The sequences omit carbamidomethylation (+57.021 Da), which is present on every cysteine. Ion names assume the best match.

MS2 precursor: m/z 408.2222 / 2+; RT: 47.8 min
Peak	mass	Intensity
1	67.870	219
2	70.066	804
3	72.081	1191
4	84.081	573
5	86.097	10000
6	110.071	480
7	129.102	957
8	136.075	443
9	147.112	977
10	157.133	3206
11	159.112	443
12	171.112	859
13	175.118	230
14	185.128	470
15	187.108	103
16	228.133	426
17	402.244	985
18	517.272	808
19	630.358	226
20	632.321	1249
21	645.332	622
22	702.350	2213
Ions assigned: 86.097 [immonium L/I], 702.350 [y8], 402.244 [y4], 171.112 [b2], 517.272 [y5], 645.332 [y7], 228.133 [b3], 175.118 [y1]
Ranking:
1. IGGAN(+0.98)GIGR | almost certain
Matched intensity: 59%
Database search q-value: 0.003
Source protein: Argininosuccinate synthase (argG, P59604)
Position in protein: 251-259
Organism: Pseudomonas putida
Precursor neutral mass: 814.430 Da
Residues the ladder does not order: G6-G8

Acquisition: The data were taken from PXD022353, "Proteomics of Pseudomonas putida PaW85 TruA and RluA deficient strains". The sample material stems from Pseudomonas putida KT2440. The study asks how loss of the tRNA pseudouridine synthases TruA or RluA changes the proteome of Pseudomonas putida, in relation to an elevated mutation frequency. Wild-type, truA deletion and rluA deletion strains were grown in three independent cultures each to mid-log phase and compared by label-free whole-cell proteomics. Experimental condition: strain: PaW85 (KT2440 isogenic); material: whole cells; genotype: truA deletion; medium: M9 glucose + casamino acids; time: mid-log phase. Proteolysis was carried out with trypsin. The data come from LTQ Orbitrap XL.